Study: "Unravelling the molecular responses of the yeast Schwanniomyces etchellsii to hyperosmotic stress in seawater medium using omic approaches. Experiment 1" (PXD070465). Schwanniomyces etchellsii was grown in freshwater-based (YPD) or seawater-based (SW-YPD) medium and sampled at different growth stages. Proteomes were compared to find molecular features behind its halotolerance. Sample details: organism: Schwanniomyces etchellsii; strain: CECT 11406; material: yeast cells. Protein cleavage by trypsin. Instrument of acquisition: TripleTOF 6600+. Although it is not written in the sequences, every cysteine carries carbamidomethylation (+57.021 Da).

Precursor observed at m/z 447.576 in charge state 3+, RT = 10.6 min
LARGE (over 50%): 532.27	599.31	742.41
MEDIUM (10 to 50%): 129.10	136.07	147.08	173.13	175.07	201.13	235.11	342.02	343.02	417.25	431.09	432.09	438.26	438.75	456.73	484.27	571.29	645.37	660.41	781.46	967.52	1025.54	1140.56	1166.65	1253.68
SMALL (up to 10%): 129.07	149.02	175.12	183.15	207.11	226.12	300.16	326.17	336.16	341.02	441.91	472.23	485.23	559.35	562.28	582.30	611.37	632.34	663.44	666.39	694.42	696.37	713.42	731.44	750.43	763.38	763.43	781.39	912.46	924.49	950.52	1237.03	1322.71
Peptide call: SSAKPQPIDLER (0.99)
Monoisotopic mass: 1339.7096 Da; Cleavages seen: 8 of 11
Ion assignments: a2+ = 147.08, b2+ = 175.07, y1+ = 175.12, b6++ = 300.16, y3+ = 417.25, precursor-NH3+++ = 441.91, y8++ = 484.27, y4+ = 532.27, b6-NH3+ = 582.30, b6+ = 599.31, y5+ = 645.37, b7+ = 696.37, y6+ = 742.41, b9+ = 924.49, y8+ = 967.52, y10+ = 1166.65, y11+ = 1253.68